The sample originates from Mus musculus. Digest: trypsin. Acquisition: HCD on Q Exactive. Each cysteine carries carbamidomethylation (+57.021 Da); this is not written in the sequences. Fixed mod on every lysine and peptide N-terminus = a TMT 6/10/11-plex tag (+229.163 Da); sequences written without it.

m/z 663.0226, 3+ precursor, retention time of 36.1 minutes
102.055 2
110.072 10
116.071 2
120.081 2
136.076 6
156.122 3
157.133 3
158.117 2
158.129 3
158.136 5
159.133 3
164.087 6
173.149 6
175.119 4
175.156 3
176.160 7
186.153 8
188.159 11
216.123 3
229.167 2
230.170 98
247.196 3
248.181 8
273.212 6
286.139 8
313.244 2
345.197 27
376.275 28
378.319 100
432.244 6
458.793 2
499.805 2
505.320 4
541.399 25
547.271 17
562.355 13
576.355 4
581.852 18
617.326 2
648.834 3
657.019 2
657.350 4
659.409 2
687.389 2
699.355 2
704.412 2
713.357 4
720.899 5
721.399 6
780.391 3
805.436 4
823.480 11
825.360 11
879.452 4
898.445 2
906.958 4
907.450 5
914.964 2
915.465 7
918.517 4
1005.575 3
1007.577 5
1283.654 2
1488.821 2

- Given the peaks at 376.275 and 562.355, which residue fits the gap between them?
  Gap: 186.080 | Match: tryptophan (W) | Residue mass: 186.079

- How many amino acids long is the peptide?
  It contains 9 residues.

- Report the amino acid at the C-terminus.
  Residue: lysine (K).

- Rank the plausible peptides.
  W(+15.99)DYDKNEWK
Probability correct: 0.90

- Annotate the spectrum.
  102.055 -> imm. E | 136.076 -> imm. Y | 230.170 -> tag ion | 376.275 -> y1 | 432.244 -> b1 | 547.271 -> b2 | 562.355 -> y2 | 581.852 -> y5 2+ | 648.834 -> b6 2+ | 657.019 -> prec-H2O 3+ | 657.350 -> prec-NH3 3+ | 713.357 -> b7 2+ | 720.899 -> y7 2+ | 721.399 -> y7 2+ M+1 | 805.436 -> y4 | 825.360 -> b4

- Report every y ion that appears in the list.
  y1, y2, y4, y5 and y7.